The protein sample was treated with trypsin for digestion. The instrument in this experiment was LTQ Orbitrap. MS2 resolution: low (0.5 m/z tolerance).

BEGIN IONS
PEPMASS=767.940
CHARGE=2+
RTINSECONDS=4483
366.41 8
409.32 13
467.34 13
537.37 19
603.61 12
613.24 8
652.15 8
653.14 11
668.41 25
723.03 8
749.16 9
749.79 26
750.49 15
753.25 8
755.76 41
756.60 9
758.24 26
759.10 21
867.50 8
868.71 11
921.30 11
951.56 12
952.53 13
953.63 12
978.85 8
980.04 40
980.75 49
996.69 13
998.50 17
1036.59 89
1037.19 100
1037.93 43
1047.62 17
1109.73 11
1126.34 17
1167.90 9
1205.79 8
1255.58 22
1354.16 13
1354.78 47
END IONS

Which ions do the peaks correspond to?
537.37 -> y4; 668.41 -> y5 +M; 868.71 -> y7 +TV; 996.69 -> y8 +Q; 1109.73 -> y9 +L; 867.50 -> b8; 998.50 -> b9 +M; 1255.58 -> b11 +QE; 1354.78 -> b12 +V; 980.75 -> b9-H2O; 409.32 -> y3 or b4-NH3; 750.49 -> b7-H2O or y6-NH3

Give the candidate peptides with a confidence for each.
1. NVIVLQTVMQEVR(+6.02) (confidence 99%)